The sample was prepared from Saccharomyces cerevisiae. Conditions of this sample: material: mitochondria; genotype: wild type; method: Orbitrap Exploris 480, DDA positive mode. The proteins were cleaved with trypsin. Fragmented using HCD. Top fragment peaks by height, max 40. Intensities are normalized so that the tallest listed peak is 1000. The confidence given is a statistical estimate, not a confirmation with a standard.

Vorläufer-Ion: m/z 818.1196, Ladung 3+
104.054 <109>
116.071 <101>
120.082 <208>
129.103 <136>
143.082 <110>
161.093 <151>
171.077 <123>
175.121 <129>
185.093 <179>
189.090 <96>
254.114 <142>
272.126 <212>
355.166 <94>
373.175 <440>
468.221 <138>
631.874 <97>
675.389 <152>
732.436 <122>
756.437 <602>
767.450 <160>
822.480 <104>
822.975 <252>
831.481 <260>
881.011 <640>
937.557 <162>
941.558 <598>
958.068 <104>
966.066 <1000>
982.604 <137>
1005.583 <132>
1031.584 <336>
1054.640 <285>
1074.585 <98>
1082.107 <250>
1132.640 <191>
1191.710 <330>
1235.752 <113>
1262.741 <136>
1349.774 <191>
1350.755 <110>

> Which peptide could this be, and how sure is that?
STTTMGLVQALSAHLGKPSIANVR
Reliability: high, 99%
Also possible: none found

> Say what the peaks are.
104.054 -> imm(M) | 161.093 -> a2 | 171.077 -> b2-H2O | 175.121 -> y1 | 185.093 -> PS internal | 189.090 -> b2 | 272.126 -> b3-H2O | 373.175 -> b4-H2O | 631.874 -> y12^2+ | 675.389 -> y13^2+ | 756.437 -> y7 | 767.450 -> y15^2+ | 822.480 -> y16-H2O^2+ | 822.975 -> y16-NH3^2+ | 831.481 -> y16^2+ | 881.011 -> y17^2+ | 937.557 -> y18^2+ | 941.558 -> y9 | 966.066 -> y19^2+ | 1031.584 -> y20^2+ | 1054.640 -> y10 | 1082.107 -> y21^2+ | 1132.640 -> y22^2+ | 1191.710 -> y11 | 1262.741 -> y12 | 1349.774 -> y13

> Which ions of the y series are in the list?
y1, y7, y9, y10, y11, y12, y13, y15, y16, y17, y18, y19, y20, y21 and y22.

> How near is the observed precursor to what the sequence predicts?
The calculated m/z equals 818.1162; accordingly, the error equals +4.2 ppm.

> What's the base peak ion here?
mz=966.066; ion=y19^2+; description=the last 19 residues (GLVQALSAHLGKPSIANVR), charge 2+

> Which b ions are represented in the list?
b2.